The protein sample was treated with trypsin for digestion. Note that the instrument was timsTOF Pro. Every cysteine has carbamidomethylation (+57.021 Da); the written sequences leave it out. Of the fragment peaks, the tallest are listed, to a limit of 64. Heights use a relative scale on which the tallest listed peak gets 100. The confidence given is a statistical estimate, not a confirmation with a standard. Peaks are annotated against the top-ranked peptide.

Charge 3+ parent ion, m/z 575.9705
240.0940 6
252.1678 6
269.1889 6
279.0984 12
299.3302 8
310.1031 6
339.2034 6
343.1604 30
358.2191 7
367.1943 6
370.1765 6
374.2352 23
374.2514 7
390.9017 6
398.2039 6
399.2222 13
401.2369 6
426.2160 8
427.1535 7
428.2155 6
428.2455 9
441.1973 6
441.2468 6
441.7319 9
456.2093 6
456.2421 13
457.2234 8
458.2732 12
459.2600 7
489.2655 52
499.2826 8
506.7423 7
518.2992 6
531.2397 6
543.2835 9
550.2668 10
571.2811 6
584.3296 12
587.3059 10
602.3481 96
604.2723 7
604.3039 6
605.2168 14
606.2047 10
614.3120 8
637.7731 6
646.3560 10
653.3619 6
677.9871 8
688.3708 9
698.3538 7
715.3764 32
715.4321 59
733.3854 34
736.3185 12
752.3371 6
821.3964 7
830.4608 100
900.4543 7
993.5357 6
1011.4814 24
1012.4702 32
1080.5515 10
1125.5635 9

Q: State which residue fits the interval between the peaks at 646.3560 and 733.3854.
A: A gap of 87.0294 fits serine (S), residue mass 87.0320.

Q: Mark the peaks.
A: 279.0984 is int(YD) | 343.1604 is int(IDN) | 358.2191 is y6^2 | 367.1943 is b6^2 | 374.2352 is y3 | 456.2421 is int(LIDN) | 489.2655 is y4 | 499.2826 is int(KLEQ) | 518.2992 is b4 | 584.3296 is y5-18 | 602.3481 is y5 | 646.3560 is b5 | 715.3764 is b6-18 | 715.4321 is y6 | 733.3854 is b6 | 830.4608 is y7 | 993.5357 is y8 | 1011.4814 is b8 | 1080.5515 is y9

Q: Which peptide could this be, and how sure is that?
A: FKLEQSYDLIDNLK, 99%

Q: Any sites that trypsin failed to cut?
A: Missed after K2; count 1.